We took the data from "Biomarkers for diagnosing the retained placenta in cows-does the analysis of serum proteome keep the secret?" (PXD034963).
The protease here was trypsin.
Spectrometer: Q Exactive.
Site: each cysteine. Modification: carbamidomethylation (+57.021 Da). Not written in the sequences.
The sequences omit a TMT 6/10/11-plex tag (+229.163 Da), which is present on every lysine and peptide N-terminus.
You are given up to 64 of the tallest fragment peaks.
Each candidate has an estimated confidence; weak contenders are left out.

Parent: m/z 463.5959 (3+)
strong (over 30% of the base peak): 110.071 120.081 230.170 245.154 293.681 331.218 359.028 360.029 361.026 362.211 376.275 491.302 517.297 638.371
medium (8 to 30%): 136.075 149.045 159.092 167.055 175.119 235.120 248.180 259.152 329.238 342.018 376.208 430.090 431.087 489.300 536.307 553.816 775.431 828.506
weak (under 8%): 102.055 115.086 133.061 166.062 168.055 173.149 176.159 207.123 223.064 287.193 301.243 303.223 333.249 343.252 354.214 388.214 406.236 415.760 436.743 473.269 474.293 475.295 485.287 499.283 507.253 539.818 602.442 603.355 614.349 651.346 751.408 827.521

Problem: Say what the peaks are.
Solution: imm. H (110.071), imm. F (120.081), imm. W (159.092), int(PH-CO) (207.123), whole tag (230.170), int(PH) (235.120), a(1) (303.223), b(1) (331.218), b(4)++ (376.208), y(1) (376.275), y(4)++ (388.214), y(5)++ (436.743), a(2) (489.300), y(2) (491.302), b(2)-H2O (499.283), b(6)++ (507.253), b(2) (517.297), b(3) (614.349), y(3) (638.371), b(4) (751.408), y(4) (775.431)

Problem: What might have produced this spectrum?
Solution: TWPHFDK
Confidence in the match: very strong
Could also be: none in contention

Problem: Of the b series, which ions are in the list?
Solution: b1, b2, b3, b4 and b6.

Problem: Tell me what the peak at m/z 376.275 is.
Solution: m/z 376.275, ion y(1), the last residue (K), charge 1+.